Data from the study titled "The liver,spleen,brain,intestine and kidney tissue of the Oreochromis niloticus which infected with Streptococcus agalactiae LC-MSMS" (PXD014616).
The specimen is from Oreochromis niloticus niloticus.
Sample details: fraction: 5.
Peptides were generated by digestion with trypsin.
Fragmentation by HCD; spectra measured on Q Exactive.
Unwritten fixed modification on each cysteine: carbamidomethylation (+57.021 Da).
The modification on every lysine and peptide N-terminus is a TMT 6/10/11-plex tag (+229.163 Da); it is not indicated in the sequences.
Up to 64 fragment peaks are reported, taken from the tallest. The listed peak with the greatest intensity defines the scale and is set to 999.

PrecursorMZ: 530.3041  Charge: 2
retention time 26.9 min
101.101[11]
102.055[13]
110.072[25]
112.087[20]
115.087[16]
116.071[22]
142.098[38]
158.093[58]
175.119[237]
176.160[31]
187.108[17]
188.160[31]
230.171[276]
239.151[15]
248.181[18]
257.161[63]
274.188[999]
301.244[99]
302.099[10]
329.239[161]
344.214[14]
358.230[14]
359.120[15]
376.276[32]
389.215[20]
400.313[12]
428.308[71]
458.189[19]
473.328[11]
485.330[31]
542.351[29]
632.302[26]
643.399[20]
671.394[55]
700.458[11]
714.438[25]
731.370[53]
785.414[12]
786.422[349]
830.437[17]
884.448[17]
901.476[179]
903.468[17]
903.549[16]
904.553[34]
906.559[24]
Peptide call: VVGGEDVR, very strong, 99%
Formula: C42[13C]4H79N12[15N]O15
Monoisotopic mass: 1058.5923 Da
Bonds covered: 7 of 7
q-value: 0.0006
Observed mass: 1058.594 Da
Order not fixed by the main ion series: none
Marked peaks:
175.119 → y1+
274.188 → y2+
389.215 → y3+
632.302 → y6+
731.370 → y7+
329.239 → b1+
428.308 → b2+
485.330 → b3+
542.351 → b4+
671.394 → b5+
786.422 → b6+
158.093 → y1-NH3+
257.161 → y2-NH3+
301.244 → a1+
400.313 → a2+
643.399 → a5+
302.099 → internal-GED
359.120 → internal-GGED
102.055 → imm. E
112.087 → imm. R-NH3
230.171 → intact tag